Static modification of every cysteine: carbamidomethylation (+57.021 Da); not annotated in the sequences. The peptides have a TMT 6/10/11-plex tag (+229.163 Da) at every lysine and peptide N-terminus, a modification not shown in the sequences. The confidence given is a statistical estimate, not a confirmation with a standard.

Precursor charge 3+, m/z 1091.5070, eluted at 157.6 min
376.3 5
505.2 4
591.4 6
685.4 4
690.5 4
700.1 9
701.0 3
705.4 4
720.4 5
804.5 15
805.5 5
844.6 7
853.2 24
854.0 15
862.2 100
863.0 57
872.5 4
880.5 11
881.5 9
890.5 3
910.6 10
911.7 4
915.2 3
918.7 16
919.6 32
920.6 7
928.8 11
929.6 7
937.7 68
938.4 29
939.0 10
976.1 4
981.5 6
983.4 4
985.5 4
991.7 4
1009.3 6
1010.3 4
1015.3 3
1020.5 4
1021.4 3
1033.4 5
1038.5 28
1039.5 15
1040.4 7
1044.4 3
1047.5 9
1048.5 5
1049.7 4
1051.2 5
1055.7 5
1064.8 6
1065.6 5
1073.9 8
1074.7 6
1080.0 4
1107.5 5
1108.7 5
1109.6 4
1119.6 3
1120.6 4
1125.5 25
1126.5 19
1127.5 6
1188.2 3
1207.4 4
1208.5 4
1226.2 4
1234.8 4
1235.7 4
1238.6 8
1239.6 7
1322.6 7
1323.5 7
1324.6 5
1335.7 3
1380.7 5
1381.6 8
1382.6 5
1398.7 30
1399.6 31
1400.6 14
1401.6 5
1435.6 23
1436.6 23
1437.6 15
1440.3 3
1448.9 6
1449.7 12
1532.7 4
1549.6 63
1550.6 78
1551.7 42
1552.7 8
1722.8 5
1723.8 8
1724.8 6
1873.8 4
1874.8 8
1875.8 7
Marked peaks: 376.3: y1 | 591.4: y3 | 720.4: y4 | 880.5: y5 | 981.5: y6 | 1038.5: y7 | 1125.5: y8 | 1238.6: y9 | 1398.7: y10 | 700.1: y10²⁺ | 1722.8: y13 | 862.2: y13²⁺ | 918.7: y14²⁺ | 705.4: b4 | 804.5: b5 | 1047.5: b7 | 1322.6: b9 | 1435.6: b10 | 1549.6: b11 | 1873.8: b14 | 937.7: b14²⁺ | 1020.5: y7-H2O | 1107.5: y8-H2O | 1380.7: y10-H2O | 1381.6: y10-NH3 | 1532.7: b11-NH3 | 890.5: a6 | 805.5: b5 isotope | 1039.5: y7 isotope | 1048.5: b7 isotope | 1126.5: y8 isotope | 1239.6: y9 isotope | 1323.5: b9 isotope | 1382.6: y10-NH3 isotope | 1399.6: y10 isotope | 1436.6: b10 isotope
Putative peptide: TCVDVNECDLNPNICLSGTCENTK picked at isotope +1
Assignment confidence: long shot
Not ruled out: TCVDVNECDLN[Deamidated]PNICLSGTCENTK - long shot; TCVDVNECDLNPN[Deamidated]ICLSGTCENTK - long shot; TCVDVN[Deamidated]ECDLNPNICLSGTCENTK - long shot
Precursor neutral mass: 3271.499 Da (M+1 peak)

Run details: Source organism: Mus musculus. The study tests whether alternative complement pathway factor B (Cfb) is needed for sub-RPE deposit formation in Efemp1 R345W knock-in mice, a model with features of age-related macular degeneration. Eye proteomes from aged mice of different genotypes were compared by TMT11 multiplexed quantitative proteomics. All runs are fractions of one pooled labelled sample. Peptides were generated by digestion with trypsin. Recorded with CID fragmentation (instrument: Orbitrap Fusion Lumos). Fragment m/z values are accurate only to about 0.5.